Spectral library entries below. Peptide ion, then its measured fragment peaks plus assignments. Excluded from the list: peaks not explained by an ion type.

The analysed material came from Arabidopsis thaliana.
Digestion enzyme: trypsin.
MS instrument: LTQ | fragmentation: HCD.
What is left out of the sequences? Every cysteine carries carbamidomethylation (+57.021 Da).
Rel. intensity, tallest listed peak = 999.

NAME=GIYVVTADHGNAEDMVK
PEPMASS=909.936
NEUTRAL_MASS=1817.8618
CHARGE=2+
(104.053 76) imm. M; (129.102 143) y1-H2O; (130.086 137) y1-NH3; (136.075 718) imm. Y; (143.118 122) a2; (147.112 339) y1
(171.112 88) b2; (235.143 132) internal YV-CO; (246.181 148) y2; (263.137 123) internal YV; (334.175 999) b3; (362.204 41) internal YVV
(377.221 138) y3; (405.249 162) a4; (433.244 446) b4; (492.248 93) y4; (504.320 74) a5; (532.314 92) b5
(633.352 42) b6; (644.284 120) y12^2; (692.321 44) y6; (693.817 120) y13^2; (743.350 90) y14^2; (824.886 124) y15^2
(863.392 139) y8; (900.924 46) parent-H2O^2; (1000.451 194) y9; (1115.476 145) y10; (1186.516 164) y11; (1287.563 341) y12
(1386.628 218) y13; (1442.648 105) b14; (1485.699 56) y14; (1573.687 67) b15
Estimated confidence: 0.99